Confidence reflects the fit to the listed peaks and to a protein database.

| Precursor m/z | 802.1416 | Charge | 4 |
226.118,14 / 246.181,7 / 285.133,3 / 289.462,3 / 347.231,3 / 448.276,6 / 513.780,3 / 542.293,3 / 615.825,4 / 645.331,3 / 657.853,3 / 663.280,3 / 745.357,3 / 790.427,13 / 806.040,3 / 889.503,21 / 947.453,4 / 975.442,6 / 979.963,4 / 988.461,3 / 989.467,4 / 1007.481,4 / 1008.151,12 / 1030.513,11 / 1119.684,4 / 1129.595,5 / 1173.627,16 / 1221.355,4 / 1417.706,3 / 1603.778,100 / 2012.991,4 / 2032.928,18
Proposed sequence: GKWERPFEVK(+57.02)DTEEEDFHVDQVTTVK (confidence 0.20) or GKWERPFEVKDTEEEDFH(+57.02)VDQVTTVK (confidence 0.10)
Neutral mass: 3204.537 Da
What each peak is, taking the likeliest candidate: 246.181 y2; 347.231 y3; 448.276 y4; 790.427 y7; 889.503 y8; 513.780 y9++; 1173.627 y10; 1417.706 y12; 1007.481 y24+++; 1030.513 b8; 1129.595 b9; 657.853 b10++; 2032.928 b16; 806.040 b19+++

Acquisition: The biological material was derived from Homo sapiens. Recorded for this sample: material: cerebrospinal fluid. The proteins underwent trypsin digestion. The mass spectrometer was Q Exactive. These are deconvoluted peaks, so an ion of higher charge, the precursor included, can appear at its 1+ m/z.